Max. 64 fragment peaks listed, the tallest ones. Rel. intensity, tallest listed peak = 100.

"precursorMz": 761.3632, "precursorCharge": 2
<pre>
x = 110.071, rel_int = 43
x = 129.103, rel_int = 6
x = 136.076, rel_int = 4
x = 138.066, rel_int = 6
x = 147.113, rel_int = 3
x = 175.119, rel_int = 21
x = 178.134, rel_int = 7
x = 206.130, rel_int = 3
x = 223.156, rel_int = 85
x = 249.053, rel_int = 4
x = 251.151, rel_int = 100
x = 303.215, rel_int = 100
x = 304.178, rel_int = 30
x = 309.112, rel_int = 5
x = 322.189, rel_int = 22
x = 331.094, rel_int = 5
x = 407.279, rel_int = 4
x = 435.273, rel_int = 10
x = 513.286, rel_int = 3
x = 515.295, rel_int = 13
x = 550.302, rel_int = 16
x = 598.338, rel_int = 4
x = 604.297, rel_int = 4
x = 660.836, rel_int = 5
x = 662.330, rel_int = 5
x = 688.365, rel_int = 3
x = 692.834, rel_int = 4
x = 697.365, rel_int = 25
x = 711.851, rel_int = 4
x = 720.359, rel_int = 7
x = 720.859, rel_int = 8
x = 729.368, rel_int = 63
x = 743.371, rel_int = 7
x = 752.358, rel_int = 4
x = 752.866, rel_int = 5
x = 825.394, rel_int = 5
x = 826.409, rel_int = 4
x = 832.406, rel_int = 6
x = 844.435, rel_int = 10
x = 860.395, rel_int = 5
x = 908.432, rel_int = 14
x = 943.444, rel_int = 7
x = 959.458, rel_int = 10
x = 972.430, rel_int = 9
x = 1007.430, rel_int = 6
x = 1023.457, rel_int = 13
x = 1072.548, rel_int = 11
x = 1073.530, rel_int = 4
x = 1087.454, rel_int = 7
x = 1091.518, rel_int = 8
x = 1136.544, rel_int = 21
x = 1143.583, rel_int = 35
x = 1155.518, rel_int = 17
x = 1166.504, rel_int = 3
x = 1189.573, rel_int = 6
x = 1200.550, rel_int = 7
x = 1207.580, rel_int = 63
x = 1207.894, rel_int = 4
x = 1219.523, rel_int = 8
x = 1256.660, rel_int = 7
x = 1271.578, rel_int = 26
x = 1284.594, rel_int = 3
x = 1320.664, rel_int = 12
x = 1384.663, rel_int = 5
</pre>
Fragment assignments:
251.151	b2
303.215	y2
223.156	a2
1207.580	y10-CH4SO
729.368	p-CH4SO++
110.071	immonium H
304.178	b3-H2O
1271.578	y10
322.189	b3
1136.544	y9-CH4SO
175.119	y1
1155.518	b10-CH4SO
550.302	b5
908.432	y7-CH4SO
1023.457	y8-CH4SO
515.295	y4
1320.664	y11-CH4SO
435.273	b4
972.430	y7
1219.523	b10
1087.454	y8
1200.550	y9
832.406	a7
1007.430	b8
825.394	y6
1384.663	y11
660.836	y11-CH4SO++
860.395	b7
662.330	y5
752.866	p-H2O++ iso1
752.358	p-H2O++
136.076	immonium Y
407.279	a4
692.834	y11++
Leading candidate: HLALDM[+15.9949]YM[+15.9949]PDKR - 0.99
PTMs: oxidation on M6 and oxidation on M8; Molecular formula: C65H104N18O20S2; Mass error: +0.2 ppm; Backbone bonds with an ion: 10 of 11; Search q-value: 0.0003

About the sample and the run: Sample from Drosophila melanogaster. The sample: strain: Schneider 2 (S2) cells; material: cultured cells; medium: Sf-900II serum-free medium. Proteins were digested with trypsin.